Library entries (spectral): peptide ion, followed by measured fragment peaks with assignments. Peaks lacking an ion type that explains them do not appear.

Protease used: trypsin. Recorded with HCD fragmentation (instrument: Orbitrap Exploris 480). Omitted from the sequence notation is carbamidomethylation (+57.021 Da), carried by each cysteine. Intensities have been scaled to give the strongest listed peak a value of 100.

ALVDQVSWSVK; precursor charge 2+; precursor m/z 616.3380
101.071 6 imm(Q)
129.102 9 y1-H2O
130.086 5 y1-NH3
147.113 14 y1
157.134 100 a2
159.092 4 imm(W)
169.097 4 int VS-H2O
185.128 88 b2
185.165 8 int LV-CO
187.108 8 int VS
213.160 3 int LV
215.103 9 int VD
228.134 8 int QV
244.093 8 int DQ
246.181 4 y2
284.197 8 b3
328.186 4 int LVD
333.213 15 y3
343.161 14 int VDQ
399.224 4 b4
408.224 4 y7-H2O²⁺
519.293 12 y4
606.325 40 y5
705.393 29 y6
816.426 11 y7-NH3
833.452 26 y7
930.464 3 y8-H2O
931.454 7 y8-NH3
948.478 89 y8
1029.535 3 y9-H2O
1030.518 3 y9-NH3
1047.548 54 y9
Chance of being right: 99%

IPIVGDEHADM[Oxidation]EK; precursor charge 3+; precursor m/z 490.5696
102.055 23 imm(E)
104.053 22 imm(M)
110.071 35 imm(H)
129.102 55 y1-H2O
130.086 16 y1-NH3
147.113 33 y1
183.149 100 a2
211.144 54 b2
429.176 13 y7-H2O²⁺
438.182 16 y7²⁺
452.875 66 y12³⁺
453.209 70 y12³⁺ iso1
524.206 35 y9²⁺
541.742 22 y10-CH4SO²⁺
573.741 100 y10²⁺
609.256 24 y5
630.283 33 y11²⁺
678.810 20 y12²⁺
983.406 11 y9-CH4SO
1047.406 23 y9
1146.476 15 y10
Chance of being right: 99%

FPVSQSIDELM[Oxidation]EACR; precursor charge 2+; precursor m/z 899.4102
120.081 35 imm(F)
169.133 28 int PV-CO
175.119 25 y1
197.128 23 int PV
216.097 11 int SQ
217.133 56 a2
245.128 100 b2
284.160 15 int PVS
335.150 10 y2
344.197 41 b3
406.187 17 y3
412.219 15 int PVSQ
431.228 23 b4
535.229 16 y4
541.277 13 b5-H2O
559.287 19 b5
618.265 11 y5-CH4SO
646.320 12 b6
682.264 17 y5
793.877 22 y14-CH4SO²⁺
795.349 22 y6
816.871 9 y14-H2O²⁺
825.876 53 y14²⁺
860.393 15 y7-CH4SO
867.411 87 precursor-CH4SO²⁺
874.431 12 b8
890.401 19 precursor-H2O²⁺
924.391 30 y7
975.418 27 y8-CH4SO
1039.417 68 y8
1088.503 16 y9-CH4SO
1152.500 33 y9
1175.536 43 y10-CH4SO
1239.534 79 y10
1303.595 14 y11-CH4SO
1367.588 21 y11
1390.627 49 y12-CH4SO
1454.625 89 y12
1489.696 15 y13-CH4SO
1553.694 26 y13
Chance of being right: 99%

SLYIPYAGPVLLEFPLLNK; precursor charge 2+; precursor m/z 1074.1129
129.102 6 y1-H2O
136.076 73 imm(Y)
147.113 3 y1
173.128 9 a2
201.123 32 b2
211.145 3 int IP
233.128 12 int PY-CO
249.160 11 int LY-CO
261.123 11 int PY
261.156 8 y2
277.154 4 int LY
332.161 11 int PYA
346.177 3 b3-H2O
364.187 100 b3
374.240 4 y3
389.181 8 int PYAG
438.272 2 int PLLN
449.277 5 a4
477.270 8 b4
584.377 21 y5
585.306 4 int PYAGPV
731.446 11 y6
835.980 8 y15²⁺
860.488 7 y7
973.572 7 y8
1086.653 6 y9
1282.774 6 y11
1339.797 12 y12
1410.829 8 y13
1653.933 2 y15-NH3
1670.951 16 y15
Chance of being right: 99%